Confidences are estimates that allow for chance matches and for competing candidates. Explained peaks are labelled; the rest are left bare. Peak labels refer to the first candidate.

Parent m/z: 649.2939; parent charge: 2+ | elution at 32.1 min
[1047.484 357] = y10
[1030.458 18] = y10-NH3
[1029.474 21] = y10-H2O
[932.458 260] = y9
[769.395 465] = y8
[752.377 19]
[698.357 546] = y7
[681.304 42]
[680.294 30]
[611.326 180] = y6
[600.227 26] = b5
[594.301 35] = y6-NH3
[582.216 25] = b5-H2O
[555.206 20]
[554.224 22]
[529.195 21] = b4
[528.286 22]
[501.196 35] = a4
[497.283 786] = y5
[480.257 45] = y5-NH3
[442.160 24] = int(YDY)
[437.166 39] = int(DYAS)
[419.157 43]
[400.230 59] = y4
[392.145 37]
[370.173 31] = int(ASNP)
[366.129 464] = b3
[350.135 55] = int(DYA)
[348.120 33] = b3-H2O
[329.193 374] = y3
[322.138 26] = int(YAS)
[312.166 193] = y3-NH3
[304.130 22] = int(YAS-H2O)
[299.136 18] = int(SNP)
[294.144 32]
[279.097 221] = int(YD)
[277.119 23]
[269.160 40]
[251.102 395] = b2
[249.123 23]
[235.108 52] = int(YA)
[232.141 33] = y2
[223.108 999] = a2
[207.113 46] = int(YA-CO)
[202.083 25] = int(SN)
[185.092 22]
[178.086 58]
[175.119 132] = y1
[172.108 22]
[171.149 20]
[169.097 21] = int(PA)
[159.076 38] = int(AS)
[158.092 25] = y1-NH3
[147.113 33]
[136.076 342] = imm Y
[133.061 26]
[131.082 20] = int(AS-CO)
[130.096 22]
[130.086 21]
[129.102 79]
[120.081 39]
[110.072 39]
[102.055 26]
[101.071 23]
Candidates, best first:
1. SYDYASNPAPGR - 99%
Elemental formula: C56H80N16O20 | Bond coverage: 10 of 11 | Protein: Otefin (Ote, P20240) | Protein positions: 274-285 | Protein's organism: Drosophila melanogaster | Order taken from the database: S1-Y2

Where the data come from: This sample is of Drosophila melanogaster origin. The sample was digested using trypsin. How were the spectra acquired? On Q Exactive, using HCD.